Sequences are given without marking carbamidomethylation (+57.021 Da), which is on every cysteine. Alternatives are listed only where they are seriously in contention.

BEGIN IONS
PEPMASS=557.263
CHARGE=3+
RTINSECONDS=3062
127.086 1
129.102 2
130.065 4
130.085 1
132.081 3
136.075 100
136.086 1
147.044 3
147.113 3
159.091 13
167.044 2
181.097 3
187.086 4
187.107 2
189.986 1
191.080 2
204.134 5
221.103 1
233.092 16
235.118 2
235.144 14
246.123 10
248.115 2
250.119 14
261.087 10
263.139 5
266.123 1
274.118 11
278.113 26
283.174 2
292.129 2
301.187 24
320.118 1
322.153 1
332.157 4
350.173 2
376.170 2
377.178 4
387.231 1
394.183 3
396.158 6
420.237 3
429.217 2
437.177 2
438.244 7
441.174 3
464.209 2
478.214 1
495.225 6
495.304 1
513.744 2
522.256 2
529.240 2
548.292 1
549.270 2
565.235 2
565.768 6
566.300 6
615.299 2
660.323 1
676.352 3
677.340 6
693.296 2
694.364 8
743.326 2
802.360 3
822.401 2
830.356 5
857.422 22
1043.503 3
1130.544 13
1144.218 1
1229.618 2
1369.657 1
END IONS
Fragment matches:
y1 +K: 147.113
y2 +G: 204.134
y3 +P: 301.187
y4 +H: 438.244
y5 +Q: 566.300
y6 +Q: 694.364
y7 +Y: 857.422
y7(2+): 429.217
y8 +W: 1043.503
y8(2+): 522.256
y9 +S: 1130.544
y9(2+): 565.768
y10 +V: 1229.618
y10(2+): 615.299
b2 +YN: 278.113
b3 +Y: 441.174
y1-H2O: 129.102
y1-NH3: 130.085
y2-NH3: 187.107
y3-H2O: 283.174
y4-H2O: 420.237
y5-NH3: 549.270
y6-NH3: 677.340
y8-NH3(2+): 513.744
b2-NH3: 261.087
a2: 250.119
internal HP: 235.118
internal YV-CO: 235.144
internal SW-CO: 246.123
internal YV: 263.139
internal QH: 266.123
internal SW: 274.118
internal YQ: 292.129
internal YVS-H2O: 332.157
internal YVS: 350.173
internal NYV: 377.178
internal QQH: 394.183
internal SWYQ: 565.235
imm. Y: 136.075
imm. W: 159.091
Rank 1: YNYVSWYQQHPGK (near certain)
Calculated monoisotopic mass: 1668.7685 Da
Bond coverage: 11 of 12
Observed mass: 1668.767 Da
Peptide ends: one end was not made by the enzyme

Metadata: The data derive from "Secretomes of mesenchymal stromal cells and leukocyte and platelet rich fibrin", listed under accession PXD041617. Sample organism: Homo sapiens. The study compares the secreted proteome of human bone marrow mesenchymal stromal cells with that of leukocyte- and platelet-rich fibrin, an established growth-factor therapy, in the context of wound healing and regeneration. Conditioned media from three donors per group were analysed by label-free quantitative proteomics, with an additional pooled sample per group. Sample details: material: L-PRF conditioned medium; extract: conditioned medium, 3 kDa ultrafiltration. The proteins underwent trypsin digestion. Recorded with HCD fragmentation (instrument: LTQ Orbitrap Elite).